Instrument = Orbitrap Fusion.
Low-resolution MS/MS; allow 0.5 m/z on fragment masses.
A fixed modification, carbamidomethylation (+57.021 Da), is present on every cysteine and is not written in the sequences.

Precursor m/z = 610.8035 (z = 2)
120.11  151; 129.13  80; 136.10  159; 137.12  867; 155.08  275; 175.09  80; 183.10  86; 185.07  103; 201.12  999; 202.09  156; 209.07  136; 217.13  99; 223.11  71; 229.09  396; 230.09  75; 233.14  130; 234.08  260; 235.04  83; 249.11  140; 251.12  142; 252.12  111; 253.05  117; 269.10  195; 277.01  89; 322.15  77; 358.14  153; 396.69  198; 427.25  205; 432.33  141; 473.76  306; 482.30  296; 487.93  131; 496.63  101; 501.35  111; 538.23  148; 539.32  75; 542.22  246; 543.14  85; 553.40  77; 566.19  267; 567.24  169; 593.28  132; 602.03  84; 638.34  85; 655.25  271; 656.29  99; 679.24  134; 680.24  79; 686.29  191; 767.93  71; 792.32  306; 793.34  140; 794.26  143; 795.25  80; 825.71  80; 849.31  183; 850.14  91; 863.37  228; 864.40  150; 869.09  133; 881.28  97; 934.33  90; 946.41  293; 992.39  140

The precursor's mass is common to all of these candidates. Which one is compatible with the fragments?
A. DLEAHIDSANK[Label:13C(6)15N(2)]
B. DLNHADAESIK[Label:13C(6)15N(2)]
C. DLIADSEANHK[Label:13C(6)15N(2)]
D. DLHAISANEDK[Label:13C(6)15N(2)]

Option A.

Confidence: 0.99
Fragment assignments:
mz,ion
137.12,y1-H2O
155.08,y1
201.12,a2
229.09,b2
251.12,y2-H2O
269.10,y2
322.15,y3-H2O
358.14,b3
396.69,y7++
427.25,y4
432.33,y8++ or b8-H2O++
538.23,a5
542.22,y5
543.14,y5 isotope
553.40,y10++
566.19,b5
602.03,precursor-H2O++
655.25,y6
656.29,y6 isotope
679.24,b6
792.32,y7
793.34,y7 isotope
794.26,b7
795.25,b7 isotope
863.37,y8 or b8-H2O
881.28,b8
934.33,b9-H2O
992.39,y9